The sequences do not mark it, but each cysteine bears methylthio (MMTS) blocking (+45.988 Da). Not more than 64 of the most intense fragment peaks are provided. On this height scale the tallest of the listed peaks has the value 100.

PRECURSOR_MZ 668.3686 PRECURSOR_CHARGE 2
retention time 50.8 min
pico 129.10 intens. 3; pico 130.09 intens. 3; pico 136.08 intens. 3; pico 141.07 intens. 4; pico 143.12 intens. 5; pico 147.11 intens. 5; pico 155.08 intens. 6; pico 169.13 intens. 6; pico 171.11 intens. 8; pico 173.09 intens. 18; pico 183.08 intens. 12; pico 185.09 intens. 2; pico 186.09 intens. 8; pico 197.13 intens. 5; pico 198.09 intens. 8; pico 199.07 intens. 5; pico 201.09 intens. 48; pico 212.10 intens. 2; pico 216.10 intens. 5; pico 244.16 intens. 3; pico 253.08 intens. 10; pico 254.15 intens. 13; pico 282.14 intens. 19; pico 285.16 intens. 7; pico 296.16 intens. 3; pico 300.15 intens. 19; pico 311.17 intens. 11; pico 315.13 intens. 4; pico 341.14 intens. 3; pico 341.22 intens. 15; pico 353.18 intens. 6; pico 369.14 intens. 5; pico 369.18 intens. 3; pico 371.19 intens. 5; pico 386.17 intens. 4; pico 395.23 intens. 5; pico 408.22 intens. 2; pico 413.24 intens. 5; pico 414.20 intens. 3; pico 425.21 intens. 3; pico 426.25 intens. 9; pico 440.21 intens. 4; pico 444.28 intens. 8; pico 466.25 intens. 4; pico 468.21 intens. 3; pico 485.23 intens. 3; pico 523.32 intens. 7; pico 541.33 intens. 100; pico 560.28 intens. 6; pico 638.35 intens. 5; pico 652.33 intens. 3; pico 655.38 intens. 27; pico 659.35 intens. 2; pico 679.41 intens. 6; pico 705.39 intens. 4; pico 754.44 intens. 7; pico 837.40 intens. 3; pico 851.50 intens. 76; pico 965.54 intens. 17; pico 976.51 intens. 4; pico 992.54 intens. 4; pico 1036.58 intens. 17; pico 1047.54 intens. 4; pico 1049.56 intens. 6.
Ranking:
1) EAVANPVNPPTVK, 0.99
PTMs: none; Precursor error: +2.4 ppm; Share of listed intensity explained: 76%; Cleavages seen: 9 of 12; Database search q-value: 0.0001; Protein match: Uncharacterized protein (AXG93_1823s1020, A0A176VWK6); Residues: 658-670; Taxon: Marchantia polymorpha; Measured neutral mass: 1334.723 Da; Order not shown by the fragments: E1-A2, P10-V12
Annotated peaks:
147.11  y1+
444.28  y4+
541.33  y5+
655.38  y6+
754.44  y7+
851.50  y8+
426.25  y8++
965.54  y9+
1036.58  y10+
201.09  b2+
300.15  b3+
371.19  b4+
485.23  b5+
129.10  y1-H2O+
130.09  y1-NH3+
523.32  y5-H2O+
638.35  y6-NH3+
183.08  b2-H2O+
282.14  b3-H2O+
353.18  b4-H2O+
468.21  b5-NH3+
173.09  a2+
143.12  int(AV-CO)
169.13  int(PV-CO)
171.11  int(AV)
186.09  int(AN)
197.13  int(PV)
212.10  int(NP)
285.16  int(VAN)
296.16  int(PPT)
311.17  int(NPV)
395.23  int(PPTV)
408.22  int(PVNP)
425.21  int(NPVN)

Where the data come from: The sample was taken from Marchantia polymorpha. Digested with trypsin. Spectra from Orbitrap Exploris 480, fragmentation method HCD.